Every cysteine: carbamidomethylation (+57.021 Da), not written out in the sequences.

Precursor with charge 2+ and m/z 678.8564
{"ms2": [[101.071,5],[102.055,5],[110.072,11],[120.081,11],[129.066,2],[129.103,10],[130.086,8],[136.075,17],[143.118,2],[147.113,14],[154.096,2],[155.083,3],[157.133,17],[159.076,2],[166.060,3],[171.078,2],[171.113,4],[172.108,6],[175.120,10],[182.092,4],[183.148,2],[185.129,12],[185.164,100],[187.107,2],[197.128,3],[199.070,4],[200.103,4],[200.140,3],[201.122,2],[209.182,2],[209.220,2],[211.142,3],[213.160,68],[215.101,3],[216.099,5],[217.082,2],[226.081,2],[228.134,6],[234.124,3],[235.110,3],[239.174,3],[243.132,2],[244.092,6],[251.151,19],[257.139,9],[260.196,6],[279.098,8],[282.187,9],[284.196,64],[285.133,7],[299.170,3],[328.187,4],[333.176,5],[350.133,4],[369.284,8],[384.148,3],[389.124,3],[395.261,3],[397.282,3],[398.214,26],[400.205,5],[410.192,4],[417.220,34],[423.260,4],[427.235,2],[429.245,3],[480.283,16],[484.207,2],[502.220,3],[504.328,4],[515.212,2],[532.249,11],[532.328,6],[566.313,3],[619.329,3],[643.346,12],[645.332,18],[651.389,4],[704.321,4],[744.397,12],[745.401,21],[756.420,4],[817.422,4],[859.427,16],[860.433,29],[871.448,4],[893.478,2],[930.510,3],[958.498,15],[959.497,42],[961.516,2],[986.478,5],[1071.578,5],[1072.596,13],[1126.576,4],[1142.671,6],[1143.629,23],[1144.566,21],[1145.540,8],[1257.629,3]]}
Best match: VLGTDDLYGYLK - 99%
Modifications: none
Chemical formula: C63H97N13O20
Matched intensity: 32%
Protein match: Casein kinase II subunit alpha (Csnk2a2, F7FH41)
Position in protein: 361-372
Protein's organism: Rattus norvegicus
Precursor neutral mass: 1355.698 Da
Residues the ladder does not order: G3-T4
Labelled peaks: y1-H2O at 129.103; y1-NH3 at 130.086; imm. Y at 136.075; y1 at 147.113; a2 at 185.164; b2 at 213.160; y2 at 260.196; y3 at 423.260; y4 at 480.283; y5 at 643.346; y6 at 756.420; b8-H2O at 859.427; y7 at 871.448; y8 at 986.478; y10 at 1144.566; y11 at 1257.629

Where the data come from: organism=Rattus norvegicus. Recorded for this sample: material: primary hippocampal neurons, immunoprecipitate; time: 10 days in vitro. The digestion used trypsin. Instrument used: Q Exactive HF-X. These are deconvoluted peaks, so an ion of higher charge, the precursor included, can appear at its 1+ m/z.